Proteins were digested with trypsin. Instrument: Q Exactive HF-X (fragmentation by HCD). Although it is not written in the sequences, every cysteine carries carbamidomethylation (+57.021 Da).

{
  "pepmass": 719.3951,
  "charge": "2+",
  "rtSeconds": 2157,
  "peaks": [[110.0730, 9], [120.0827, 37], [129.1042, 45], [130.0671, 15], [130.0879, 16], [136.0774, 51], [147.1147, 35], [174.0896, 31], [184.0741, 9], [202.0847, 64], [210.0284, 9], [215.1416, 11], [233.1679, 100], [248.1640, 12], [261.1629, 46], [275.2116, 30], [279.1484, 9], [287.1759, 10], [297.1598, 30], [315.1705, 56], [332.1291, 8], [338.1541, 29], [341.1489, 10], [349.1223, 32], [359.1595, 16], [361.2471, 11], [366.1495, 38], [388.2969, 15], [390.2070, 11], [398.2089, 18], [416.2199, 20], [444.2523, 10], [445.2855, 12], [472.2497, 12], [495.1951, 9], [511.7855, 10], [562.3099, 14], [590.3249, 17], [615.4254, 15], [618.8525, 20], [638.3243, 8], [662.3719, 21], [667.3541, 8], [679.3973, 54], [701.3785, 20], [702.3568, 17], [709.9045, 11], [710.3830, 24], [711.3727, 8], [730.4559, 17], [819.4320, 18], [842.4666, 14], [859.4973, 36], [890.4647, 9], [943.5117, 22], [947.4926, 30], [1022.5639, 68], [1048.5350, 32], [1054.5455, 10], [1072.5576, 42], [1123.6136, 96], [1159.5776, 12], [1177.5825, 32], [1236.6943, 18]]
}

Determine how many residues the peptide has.
A total of 12 residues.

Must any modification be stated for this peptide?
No, there is none to report.

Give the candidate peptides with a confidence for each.
NSLTYEDQVIKK (0.99)

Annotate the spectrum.
y1-H2O 129.10, y1-NH3 130.09, imm. Y 136.08, y1 147.11, a2 174.09, b2-H2O 184.07, b2 202.08, internal LT 215.14, y2 275.21, a3 287.18, b3-H2O 297.16, b3 315.17, y3 388.30, b4-H2O 398.21, b4 416.22, y8++ 511.79, y9++ 562.31, y5 615.43, y10++ 618.85, y11++ 662.37, prec-H2O++ 710.38, y6 730.46, y7-NH3 842.47, y7 859.50, y8 1022.56, y9 1123.61, y10 1236.69

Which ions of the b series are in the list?
b2, b3 and b4.

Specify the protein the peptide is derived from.
Stress response regulator gls24 homolog (MX635_07815, A0AAW8RDU4, Carnobacterium divergens), residues 25 to 36; number of other genes with the same peptide: 1.

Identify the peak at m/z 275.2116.
The ion y2 accounts for m/z 275.2116: the last 2 residues (KK), charge 1+.

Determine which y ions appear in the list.
y1, y2, y3, y5, y6, y7, y8, y9, y10 and y11.